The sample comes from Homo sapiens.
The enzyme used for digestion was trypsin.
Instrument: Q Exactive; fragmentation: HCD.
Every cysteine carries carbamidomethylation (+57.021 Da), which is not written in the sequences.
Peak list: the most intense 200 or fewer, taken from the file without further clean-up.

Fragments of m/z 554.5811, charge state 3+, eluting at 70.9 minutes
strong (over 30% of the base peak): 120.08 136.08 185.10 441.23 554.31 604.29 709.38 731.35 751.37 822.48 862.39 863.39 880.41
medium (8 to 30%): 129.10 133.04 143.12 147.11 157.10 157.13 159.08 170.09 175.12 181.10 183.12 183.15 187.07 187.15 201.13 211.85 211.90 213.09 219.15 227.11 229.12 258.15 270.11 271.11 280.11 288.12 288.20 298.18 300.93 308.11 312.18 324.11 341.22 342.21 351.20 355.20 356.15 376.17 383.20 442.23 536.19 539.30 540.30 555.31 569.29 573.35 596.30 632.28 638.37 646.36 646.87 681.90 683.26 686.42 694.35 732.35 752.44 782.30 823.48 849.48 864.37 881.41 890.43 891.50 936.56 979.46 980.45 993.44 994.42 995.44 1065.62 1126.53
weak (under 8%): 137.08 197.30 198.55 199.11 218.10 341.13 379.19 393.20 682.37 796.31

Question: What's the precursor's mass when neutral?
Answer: Using (m/z − 1.00728) × 3, the mass is 1660.721 Da.

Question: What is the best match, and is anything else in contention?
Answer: DPYCFVEFYEHR - 0.99

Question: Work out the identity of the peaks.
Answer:
- 175.12: y1
- 312.18: y2
- 441.23: y3
- 604.29: y4
- 751.37: y5
- 880.41: y6
- 979.46: y7
- 1126.53: y8
- 213.09: b2
- 536.19: b4
- 683.26: b5
- 782.30: b6
- 862.39: y6-18
- 185.10: a2
- 120.08: immonium F
- 133.04: immonium C(cam)
- 136.08: immonium Y
- 137.08: immonium Y M+1
- 442.23: y3 M+1
- 863.39: y6-18 M+1
- 980.45: y7 M+1

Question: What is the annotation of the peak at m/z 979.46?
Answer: m/z 979.46 = y7; the last 7 residues (VEFYEHR), charge 1+.